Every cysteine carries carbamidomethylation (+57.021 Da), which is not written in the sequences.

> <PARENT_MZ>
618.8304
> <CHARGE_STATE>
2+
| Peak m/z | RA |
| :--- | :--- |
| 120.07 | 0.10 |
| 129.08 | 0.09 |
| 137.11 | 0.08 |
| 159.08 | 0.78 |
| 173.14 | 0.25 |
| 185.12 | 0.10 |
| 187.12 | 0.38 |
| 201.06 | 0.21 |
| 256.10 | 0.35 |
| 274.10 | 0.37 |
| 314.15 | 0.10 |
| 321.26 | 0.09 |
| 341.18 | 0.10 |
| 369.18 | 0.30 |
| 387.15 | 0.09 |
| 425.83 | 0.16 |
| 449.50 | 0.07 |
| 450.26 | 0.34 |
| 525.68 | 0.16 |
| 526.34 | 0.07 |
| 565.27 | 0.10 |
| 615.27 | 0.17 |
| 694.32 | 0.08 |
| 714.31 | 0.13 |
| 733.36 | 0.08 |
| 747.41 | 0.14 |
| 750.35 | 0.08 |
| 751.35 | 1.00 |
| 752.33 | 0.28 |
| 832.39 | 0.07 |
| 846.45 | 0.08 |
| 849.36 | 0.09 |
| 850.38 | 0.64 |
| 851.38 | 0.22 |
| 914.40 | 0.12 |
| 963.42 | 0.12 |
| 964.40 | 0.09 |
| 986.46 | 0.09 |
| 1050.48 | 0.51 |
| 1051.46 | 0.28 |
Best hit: SVSLVGEDER(+10.01)K(+8.01)
Estimated confidence: 0.99
Runners-up: none
PTMs: a heavy SILAC label on R10 and a heavy SILAC label on K11
Calculated mass: 1235.6476 Da
Mass error: -1.1 ppm
Share of listed intensity explained: 77%
Bonds covered: 8 of 10
From protein: Probable ATP-dependent RNA helicase DDX27 (DDX27, Q96GQ7)
Location: 532-542
Precursor neutral mass: 1235.646 Da
Order not fixed by the main ion series: S1-V2, R10-K11
Peak labels:
y1-H2O: 137.11
a2: 159.08
b2: 187.12
b3-H2O: 256.10
b3: 274.10
y2: 321.26
b4-H2O: 369.18
b4: 387.15
y7^2: 425.83
y3: 450.26
y9^2: 525.68
y4: 565.27
y5: 694.32
y6-H2O: 733.36
y6: 751.35
y6 M+1: 752.33
y7-H2O: 832.39
y7: 850.38
y7 M+1: 851.38
y8: 963.42
y8 M+1: 964.40
y9: 1050.48
y9 M+1: 1051.46

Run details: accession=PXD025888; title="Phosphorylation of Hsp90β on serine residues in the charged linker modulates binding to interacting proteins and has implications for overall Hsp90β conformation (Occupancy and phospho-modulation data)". In terms of species, the sample is from Homo sapiens. Instrument | Orbitrap Fusion. Expect fragment mass errors of up to 0.5 m/z.